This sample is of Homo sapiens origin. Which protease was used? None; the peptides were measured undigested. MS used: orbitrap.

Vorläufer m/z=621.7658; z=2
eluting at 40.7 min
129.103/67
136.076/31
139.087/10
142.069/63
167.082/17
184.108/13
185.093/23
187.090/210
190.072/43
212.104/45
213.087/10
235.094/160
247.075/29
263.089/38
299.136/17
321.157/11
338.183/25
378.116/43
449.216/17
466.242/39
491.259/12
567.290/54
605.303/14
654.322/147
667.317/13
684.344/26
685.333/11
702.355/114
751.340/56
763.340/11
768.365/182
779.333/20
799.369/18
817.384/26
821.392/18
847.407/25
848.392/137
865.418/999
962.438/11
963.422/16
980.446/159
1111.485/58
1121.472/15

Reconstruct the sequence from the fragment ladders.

Precursor at m/z 621.7658 and 2+, hence neutral mass 1241.517 Da.

y series, reading in from the C-terminus, initial value water plus a proton (19.018):
y2 338.183: +319.165 = possibly R + Y (order not shown)
y3 466.242: +128.059 = Q
y4 567.290: +101.048 = T
y5 654.322: +87.032 = S
y6 768.365: +114.043 = N
y7 865.418: +97.053 = P
y8 980.446: +115.028 = D
y9 1111.485: +131.039 = M
From the end of the y ladder to the whole peptide (MH+): 131.04 = M

b series from the N-terminal end, starting value H+ (1.007):
b2 263.089: +262.082 = possibly D + F, or D + M(+15.99), or M + M (order not shown)
b3 378.116: +115.027 = D

Result: MMDPNSTQ<gap 319.165>, incomplete where a mass is shown.

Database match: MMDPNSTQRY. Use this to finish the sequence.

RY weighs 319.164, for the gap of 319.165.
The whole peptide comes to 1241.517 Da, against 1241.517 measured.

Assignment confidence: 0.99
Annotated peaks: 136.076 = Imm-Y, 184.108 = internal PN-CO, 185.093 = internal DP-CO, 212.104 = internal PN, 213.087 = internal DP, 235.094 = a2, 247.075 = internal MD, 263.089 = b2, 299.136 = internal PNS, 321.157 = y2-NH3, 338.183 = y2, 378.116 = b3, 449.216 = y3-NH3, 466.242 = y3, 567.290 = y4, 654.322 = y5, 684.344 = internal PNSTQR, 751.340 = y6-NH3, 768.365 = y6, 847.407 = y7-H2O, 848.392 = y7-NH3, 865.418 = y7, 962.438 = y8-H2O, 963.422 = y8-NH3, 980.446 = y8, 1111.485 = y9